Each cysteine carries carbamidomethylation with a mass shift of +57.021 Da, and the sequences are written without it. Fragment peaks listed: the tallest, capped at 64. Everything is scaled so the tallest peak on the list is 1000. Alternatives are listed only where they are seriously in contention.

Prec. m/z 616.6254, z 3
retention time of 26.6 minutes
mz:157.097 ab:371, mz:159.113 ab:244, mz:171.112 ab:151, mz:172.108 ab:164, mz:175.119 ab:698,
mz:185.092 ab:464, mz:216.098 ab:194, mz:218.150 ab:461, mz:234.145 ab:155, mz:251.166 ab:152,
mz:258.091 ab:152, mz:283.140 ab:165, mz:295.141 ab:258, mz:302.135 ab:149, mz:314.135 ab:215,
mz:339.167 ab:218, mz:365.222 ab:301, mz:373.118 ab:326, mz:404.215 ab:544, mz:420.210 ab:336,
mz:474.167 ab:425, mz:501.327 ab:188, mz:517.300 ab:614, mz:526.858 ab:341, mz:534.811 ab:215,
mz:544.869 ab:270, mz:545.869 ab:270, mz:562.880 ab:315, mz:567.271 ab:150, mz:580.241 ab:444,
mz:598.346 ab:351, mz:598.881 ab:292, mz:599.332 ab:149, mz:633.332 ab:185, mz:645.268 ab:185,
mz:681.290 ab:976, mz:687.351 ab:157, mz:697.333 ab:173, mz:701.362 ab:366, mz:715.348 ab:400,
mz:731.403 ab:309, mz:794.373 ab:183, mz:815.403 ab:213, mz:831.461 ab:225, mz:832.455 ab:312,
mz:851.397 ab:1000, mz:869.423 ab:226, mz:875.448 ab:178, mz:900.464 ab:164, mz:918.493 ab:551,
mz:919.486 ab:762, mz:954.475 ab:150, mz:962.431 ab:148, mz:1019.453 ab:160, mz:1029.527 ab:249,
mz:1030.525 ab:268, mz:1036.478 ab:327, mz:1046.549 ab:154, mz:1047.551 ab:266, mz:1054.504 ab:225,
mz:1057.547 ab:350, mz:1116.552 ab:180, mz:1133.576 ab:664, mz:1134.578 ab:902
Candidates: {"KLPCDTPGQGLTCSGEK": 0.99}
Mods: only the fixed ones; Elemental formula: C75H126N22O28S2; Monoisotopic mass: 1846.8553 Da; Mass error: -0.5 ppm; Share of listed intensity explained: 30%; Bond coverage: 8 of 16; Protein match: Nuclear receptor coactivator 3 (NCOA3, Q9Y6Q9); Protein positions: 19-35; Protein's organism: Homo sapiens; Residues whose order the peaks leave open: K1-T6, S14-K17
Fragment annotation: 420.21 y4 | 580.24 y5 +C | 681.29 y6 +T | 794.37 y7 +L | 851.40 y8 +G | 1036.48 y10 +GQ | 567.27 y11^2 +P | 715.35 b6 | 869.42 b8 +PG | 1054.50 b10 +QG | 962.43 y9-NH3 | 1019.45 y10-NH3 | 697.33 b6-H2O | 687.35 a6 | 283.14 PGQ internal | 314.14 DTP internal | 373.12 PCD internal | 474.17 PCDT internal

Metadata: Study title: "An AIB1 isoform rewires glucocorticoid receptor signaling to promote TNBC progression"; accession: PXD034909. The sample under study is from Homo sapiens. Conditions of this sample: strain: HEK-293T; material: cells; genotype: transient overexpression of murine AIB1 exon 5 skipped isoform (AIB1∆5); time: 24 h after transfection; treatment: pull-down with anti-AIB1 antibody; extract: AIB1 immunoprecipitate. The proteins underwent trypsin digestion. Spectra were recorded on Orbitrap Fusion Lumos using HCD fragmentation.